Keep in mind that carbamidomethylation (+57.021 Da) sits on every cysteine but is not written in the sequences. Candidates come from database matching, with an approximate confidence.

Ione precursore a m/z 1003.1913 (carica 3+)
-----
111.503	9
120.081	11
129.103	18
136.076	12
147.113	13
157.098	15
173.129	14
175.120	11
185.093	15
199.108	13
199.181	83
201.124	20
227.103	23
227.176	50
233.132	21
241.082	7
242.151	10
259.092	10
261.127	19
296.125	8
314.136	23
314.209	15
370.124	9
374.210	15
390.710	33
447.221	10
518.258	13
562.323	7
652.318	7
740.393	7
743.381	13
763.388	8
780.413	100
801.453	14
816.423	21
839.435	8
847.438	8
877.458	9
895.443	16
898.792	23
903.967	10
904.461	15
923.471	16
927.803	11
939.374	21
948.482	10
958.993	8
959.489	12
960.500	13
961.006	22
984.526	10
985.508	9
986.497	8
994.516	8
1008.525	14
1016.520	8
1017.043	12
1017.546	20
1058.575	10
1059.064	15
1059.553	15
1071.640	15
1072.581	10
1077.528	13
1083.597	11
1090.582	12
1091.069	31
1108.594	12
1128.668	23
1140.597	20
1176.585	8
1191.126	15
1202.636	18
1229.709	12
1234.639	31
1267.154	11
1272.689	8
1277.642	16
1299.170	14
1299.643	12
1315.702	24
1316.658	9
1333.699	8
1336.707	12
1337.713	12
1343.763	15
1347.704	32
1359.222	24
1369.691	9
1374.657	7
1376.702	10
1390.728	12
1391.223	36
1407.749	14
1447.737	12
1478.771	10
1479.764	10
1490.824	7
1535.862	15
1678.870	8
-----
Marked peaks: y6+ at 780.413; a2+ at 199.181; b2+ at 227.176; y26++ at 1391.223; y6++ at 390.710; y25++ at 1347.704; y20++ at 1091.069; y23++ at 1234.639; y25+++ at 898.792; int. SPE at 314.136; y18++ at 961.006; y19++ at 1017.546; y21++ at 1140.597; y23-CH4SO++ at 1202.636; y1-H2O+ at 129.103; y7+ at 895.443; y17++ at 904.461; y22++ at 1191.126; y20-CH4SO++ at 1059.064; b3+ at 314.209; y13+ at 1407.749; y24++ at 1299.170; y8+ at 1008.525; y1+ at 147.113; y21-CH4SO++ at 1108.594; y12+ isotope at 1337.713; y27++ at 1447.737; y12+ at 1336.707; y13-NH3+ at 1390.728; y26+++ at 927.803; y24-CH4SO++ at 1267.154; y14+ isotope at 1479.764; y14+ at 1478.771; int. SPE-H2O at 296.125; y6-NH3+ at 763.388; y16+ at 1678.870
Ranked matches:
1. LISPESTVM(+15.99)LLEAQ(+0.98)AATGGIIDPHRNEK (confidence 0.60)

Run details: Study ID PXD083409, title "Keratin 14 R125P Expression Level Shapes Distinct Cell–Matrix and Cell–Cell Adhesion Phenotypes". The sample was prepared from Homo sapiens. Experimental condition: material: integrin adhesion complexes from keratinocytes; time: 72 h culture; extract: DTBP-crosslinked integrin adhesion complex isolation, in-gel trypsin digestion. Proteins were digested with trypsin. The peptides were measured on Q Exactive HF.